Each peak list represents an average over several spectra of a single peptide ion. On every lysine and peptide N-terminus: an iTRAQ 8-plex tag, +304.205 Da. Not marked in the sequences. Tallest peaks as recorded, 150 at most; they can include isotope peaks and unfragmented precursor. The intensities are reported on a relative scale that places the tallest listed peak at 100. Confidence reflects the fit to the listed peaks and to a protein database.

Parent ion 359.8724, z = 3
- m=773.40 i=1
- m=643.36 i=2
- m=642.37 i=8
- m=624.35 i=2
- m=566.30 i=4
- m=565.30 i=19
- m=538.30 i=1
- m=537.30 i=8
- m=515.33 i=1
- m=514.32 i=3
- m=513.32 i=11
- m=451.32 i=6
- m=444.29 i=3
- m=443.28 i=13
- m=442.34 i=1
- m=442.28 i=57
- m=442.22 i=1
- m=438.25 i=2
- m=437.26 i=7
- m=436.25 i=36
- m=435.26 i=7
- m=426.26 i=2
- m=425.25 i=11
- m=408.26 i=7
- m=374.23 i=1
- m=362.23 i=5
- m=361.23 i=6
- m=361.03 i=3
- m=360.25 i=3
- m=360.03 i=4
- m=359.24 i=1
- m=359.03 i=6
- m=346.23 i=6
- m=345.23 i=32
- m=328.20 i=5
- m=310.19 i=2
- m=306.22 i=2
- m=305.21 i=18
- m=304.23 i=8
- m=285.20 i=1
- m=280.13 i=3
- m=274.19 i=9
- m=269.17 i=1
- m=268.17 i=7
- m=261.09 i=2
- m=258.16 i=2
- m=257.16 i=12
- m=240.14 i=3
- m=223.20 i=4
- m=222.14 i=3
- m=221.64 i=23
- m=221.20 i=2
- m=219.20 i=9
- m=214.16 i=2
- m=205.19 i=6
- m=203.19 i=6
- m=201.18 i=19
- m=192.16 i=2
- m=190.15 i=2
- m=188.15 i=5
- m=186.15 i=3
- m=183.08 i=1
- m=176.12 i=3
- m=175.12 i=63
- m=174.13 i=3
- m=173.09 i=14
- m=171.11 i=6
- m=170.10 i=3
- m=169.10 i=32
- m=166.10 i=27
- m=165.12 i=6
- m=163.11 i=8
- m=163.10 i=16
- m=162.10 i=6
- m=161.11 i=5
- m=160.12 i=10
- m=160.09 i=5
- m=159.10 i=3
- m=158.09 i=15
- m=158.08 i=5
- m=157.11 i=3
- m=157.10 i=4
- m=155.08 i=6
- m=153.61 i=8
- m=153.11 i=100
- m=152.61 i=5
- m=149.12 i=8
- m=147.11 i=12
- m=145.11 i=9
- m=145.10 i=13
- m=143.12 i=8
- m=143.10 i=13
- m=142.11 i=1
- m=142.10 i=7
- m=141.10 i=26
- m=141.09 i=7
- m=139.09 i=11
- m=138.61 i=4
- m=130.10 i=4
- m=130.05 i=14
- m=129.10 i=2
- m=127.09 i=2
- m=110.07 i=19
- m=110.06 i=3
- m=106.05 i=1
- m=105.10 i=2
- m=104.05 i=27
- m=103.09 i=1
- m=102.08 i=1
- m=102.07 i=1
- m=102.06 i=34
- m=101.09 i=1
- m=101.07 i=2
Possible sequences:
1. MEAPAVR [almost certain]
Modified residues: only the fixed ones; Elemental formula: C39[13C]7H80N13[15N]O13S; Cleavages seen: 6 of 6; From protein: S-ribosylhomocysteine lyase (luxS, P45578); Taxon: Escherichia coli
Ion assignments:
  175.12 y1
  274.19 y2
  345.23 y3
  442.28 y4
  221.64 y4 2+
  513.32 y5
  257.16 y5 2+
  642.37 y6
  436.25 b1
  565.30 b2
  157.11 y1-H2O
  158.09 y1-NH3
  328.20 y3-NH3
  425.25 y4-NH3
  624.35 y6-H2O
  408.26 a1
  537.30 a2
  240.14 internal APA
  268.17 internal PAV
  102.06 immonium E
  104.05 immonium M
  305.21 whole tag
  176.12 y1 13C
  222.14 y4 2+ 13C
  269.17 internal PAV 13C
  306.22 whole tag 13C
  346.23 y3 13C
  426.26 y4-NH3 13C
  437.26 b1 13C
  438.25 b1 13C2
  443.28 y4 13C
  444.29 y4 13C2
  514.32 y5 13C
  515.33 y5 13C2
  538.30 a2 13C
  566.30 b2 13C
  643.36 y6 13C

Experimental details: Species: Escherichia coli. Peptides were fragmented with HCD.